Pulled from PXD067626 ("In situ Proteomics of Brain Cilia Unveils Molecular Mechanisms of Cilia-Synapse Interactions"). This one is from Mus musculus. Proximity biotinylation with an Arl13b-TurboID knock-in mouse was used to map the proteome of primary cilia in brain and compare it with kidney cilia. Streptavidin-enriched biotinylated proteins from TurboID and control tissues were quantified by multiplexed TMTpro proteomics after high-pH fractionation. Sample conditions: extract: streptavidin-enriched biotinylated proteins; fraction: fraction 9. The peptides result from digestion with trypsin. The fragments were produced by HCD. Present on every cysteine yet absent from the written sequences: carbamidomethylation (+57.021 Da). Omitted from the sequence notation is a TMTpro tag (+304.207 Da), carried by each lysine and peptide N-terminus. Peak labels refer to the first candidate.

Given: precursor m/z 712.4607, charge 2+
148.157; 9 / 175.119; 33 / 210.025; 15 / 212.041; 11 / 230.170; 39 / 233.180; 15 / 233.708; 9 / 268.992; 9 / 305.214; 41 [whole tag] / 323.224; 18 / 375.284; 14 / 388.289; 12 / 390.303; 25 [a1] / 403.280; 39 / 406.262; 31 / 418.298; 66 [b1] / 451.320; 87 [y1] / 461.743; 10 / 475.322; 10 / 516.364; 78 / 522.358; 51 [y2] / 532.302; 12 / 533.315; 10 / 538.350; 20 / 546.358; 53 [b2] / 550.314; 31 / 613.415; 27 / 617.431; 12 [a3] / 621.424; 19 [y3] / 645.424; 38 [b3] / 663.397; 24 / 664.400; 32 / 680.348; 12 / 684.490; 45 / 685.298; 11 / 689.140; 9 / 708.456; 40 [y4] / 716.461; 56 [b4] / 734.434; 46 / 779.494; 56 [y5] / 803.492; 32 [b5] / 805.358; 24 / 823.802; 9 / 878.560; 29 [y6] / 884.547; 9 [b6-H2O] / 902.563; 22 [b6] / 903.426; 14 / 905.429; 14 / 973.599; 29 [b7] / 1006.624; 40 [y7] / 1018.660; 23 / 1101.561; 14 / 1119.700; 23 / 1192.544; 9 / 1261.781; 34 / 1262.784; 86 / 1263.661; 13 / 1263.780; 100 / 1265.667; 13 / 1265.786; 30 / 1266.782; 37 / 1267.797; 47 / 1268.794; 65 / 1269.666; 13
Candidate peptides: {"LQVASVAK": "99%"}
PTMs: only the fixed ones
Elemental formula: C52[13C]14H116N12[15N]4O17
Mass error: +0.9 ppm
Bonds covered: 7 of 7
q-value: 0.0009
Taxon: Mus musculus
Residues whose order the peaks leave open: none